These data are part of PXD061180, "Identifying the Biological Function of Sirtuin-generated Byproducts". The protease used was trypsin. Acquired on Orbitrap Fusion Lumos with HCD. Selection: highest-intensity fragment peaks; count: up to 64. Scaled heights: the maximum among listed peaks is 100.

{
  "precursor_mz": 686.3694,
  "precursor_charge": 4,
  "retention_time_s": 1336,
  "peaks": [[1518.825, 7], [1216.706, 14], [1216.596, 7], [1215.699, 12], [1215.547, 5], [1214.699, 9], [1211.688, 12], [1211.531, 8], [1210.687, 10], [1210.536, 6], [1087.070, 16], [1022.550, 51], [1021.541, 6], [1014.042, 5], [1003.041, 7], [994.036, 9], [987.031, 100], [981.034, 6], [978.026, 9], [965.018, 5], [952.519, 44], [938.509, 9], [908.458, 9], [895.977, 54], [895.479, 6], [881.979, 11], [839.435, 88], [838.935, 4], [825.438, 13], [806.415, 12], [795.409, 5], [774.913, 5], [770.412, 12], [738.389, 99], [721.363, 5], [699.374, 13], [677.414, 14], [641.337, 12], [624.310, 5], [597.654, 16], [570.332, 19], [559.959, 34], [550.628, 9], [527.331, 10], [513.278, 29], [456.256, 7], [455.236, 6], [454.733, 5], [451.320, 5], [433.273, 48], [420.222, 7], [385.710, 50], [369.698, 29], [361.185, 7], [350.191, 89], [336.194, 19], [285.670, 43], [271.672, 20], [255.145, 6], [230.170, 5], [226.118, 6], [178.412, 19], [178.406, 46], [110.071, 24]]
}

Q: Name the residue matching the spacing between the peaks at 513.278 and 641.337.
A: Observed difference: 128.059. Matching residue: glutamine (Q). Residue mass: 128.059.

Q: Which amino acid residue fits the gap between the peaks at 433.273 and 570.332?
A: A residue mass of 137.059, that of histidine (H), matches the observed gap of 137.059.

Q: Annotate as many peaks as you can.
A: 456.26 y4; 513.28 y5; 641.34 y6; 738.39 y7; 369.70 y7++; 839.44 y8; 420.22 y8++; 952.52 y9; 1518.83 y14; 938.51 y17++; 987.03 y18++; 1022.55 y19++; 1087.07 y20++; 433.27 b1; 570.33 b2; 285.67 b2++; 699.37 b3; 350.19 b3++; 770.41 b4; 385.71 b4++; 774.91 b11++; 559.96 b12+++; 895.98 b13++; 597.65 b13+++; 1003.04 b15++; 255.15 y2-NH3; 624.31 y6-NH3; 721.36 y7-NH3; 361.19 y7-NH3++; 978.03 y18-H2O++; 1014.04 y19-NH3++; 994.04 b15-H2O++; 226.12 int(PQ); 455.24 int(PSNR); 110.07 imm. H

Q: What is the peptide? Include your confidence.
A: [TMTpro]-QHEAPSNRPLNELLTPQGPSPR [firm]

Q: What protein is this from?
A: Serine/threonine-protein kinase A-Raf (ARAF, P10398), residues 167 to 188.